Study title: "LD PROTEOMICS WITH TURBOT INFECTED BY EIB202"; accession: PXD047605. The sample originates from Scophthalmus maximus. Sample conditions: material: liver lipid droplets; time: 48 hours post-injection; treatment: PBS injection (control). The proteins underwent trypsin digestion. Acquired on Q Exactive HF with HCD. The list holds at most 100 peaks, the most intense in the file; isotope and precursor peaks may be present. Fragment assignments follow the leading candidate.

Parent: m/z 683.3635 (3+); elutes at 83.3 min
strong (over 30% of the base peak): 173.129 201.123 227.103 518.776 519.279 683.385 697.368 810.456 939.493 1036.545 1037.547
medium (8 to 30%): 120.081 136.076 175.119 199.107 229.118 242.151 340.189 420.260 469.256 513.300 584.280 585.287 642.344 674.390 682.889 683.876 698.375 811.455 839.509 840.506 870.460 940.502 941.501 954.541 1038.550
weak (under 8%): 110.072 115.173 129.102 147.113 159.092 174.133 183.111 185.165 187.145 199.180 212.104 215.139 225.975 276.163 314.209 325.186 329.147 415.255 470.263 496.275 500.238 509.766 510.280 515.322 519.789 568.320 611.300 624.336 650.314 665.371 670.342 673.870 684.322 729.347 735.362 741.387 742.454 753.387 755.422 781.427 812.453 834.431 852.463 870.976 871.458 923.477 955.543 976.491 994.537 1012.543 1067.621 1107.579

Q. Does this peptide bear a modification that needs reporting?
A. No reportable modification.

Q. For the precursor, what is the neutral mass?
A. 2047.069 Da, from (m/z − 1.00728) × 3.

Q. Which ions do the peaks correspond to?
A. 175.119 [y1 +R] | 469.256 [y3 +FF] | 584.280 [y4 +D] | 697.368 [y5 +I] | 810.456 [y6 +L] | 939.493 [y7 +E] | 1036.545 [y8 +P] | 518.776 [y8++] | 1107.579 [y9 +A] | 201.123 [b2 +TV] | 314.209 [b3 +I] | 513.300 [b5 +QA] | 642.344 [b6 +E] | 755.422 [b7 +I] | 870.460 [b8 +D] | 1012.543 [b10 +AA] | 340.189 [y5-H2O++] | 509.766 [y8-H2O++] | 183.111 [b2-H2O] | 496.275 [b5-NH3] | 624.336 [b6-H2O] | 923.477 [b9-H2O] | 994.537 [b10-H2O] | 173.129 [a2] | 199.107 [PE-CO internal] | 227.103 [PE internal] | 229.118 [ID internal] | 242.151 [IQ internal] | 329.147 [QAE internal] | 120.081 [imm. F] | 174.133 [a2 M+1] | 470.263 [y3 M+1] | 519.279 [y8++ M+1] | 585.287 [y4 M+1] | 698.375 [y5 M+1] | 811.455 [y6 M+1] | 812.453 [y6 M+2] | 871.458 [b8 M+1] | 940.502 [y7 M+1] | 941.501 [y7 M+2] | 1037.547 [y8 M+1] | 1038.550 [y8 M+2]

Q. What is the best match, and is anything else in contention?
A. TVIQAEIDAAPELIDFFR (almost certain)
Likely interfering peptide: SLLTPLNLEIDPNIQIVR [z=3] - 415.255 [b4] | 742.454 [y6] | 839.509 [y7] | 954.541 [y8] | 1067.621 [y9]